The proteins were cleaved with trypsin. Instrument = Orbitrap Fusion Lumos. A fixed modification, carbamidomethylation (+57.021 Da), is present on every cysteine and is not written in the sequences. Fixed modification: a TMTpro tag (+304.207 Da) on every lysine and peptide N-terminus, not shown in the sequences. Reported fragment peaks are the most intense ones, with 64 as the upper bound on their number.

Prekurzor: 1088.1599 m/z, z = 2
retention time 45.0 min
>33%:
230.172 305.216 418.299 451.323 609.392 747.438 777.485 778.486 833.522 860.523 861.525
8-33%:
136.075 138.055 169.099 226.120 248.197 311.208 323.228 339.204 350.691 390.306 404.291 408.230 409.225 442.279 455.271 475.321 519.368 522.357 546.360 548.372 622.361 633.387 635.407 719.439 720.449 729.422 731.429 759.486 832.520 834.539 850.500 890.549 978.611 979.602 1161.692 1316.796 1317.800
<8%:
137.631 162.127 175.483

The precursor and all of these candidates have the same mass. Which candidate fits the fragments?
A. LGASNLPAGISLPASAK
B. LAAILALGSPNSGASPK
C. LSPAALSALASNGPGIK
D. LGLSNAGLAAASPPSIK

Result: A, LGASNLPAGISLPASAK. Compare the matched b and y ions: 11 for A, 5 for B, 2 for C and 4 for D.

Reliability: confident
Labelled peaks:
| m/z | ion |
|---|---|
| 451.323 | y1 |
| 522.357 | y2 |
| 609.392 | y3 |
| 777.485 | y5 |
| 890.549 | y6 |
| 418.299 | b1 |
| 475.321 | b2 |
| 546.360 | b3 |
| 633.387 | b4 |
| 747.438 | b5 |
| 860.523 | b6 |
| 729.422 | b5-H2O |
| 390.306 | a1 |
| 719.439 | a5 |
| 832.520 | a6 |
| 169.099 | internal PA |
| 226.120 | internal PAG |
| 339.204 | internal LPAG |
| 305.216 | intact tag |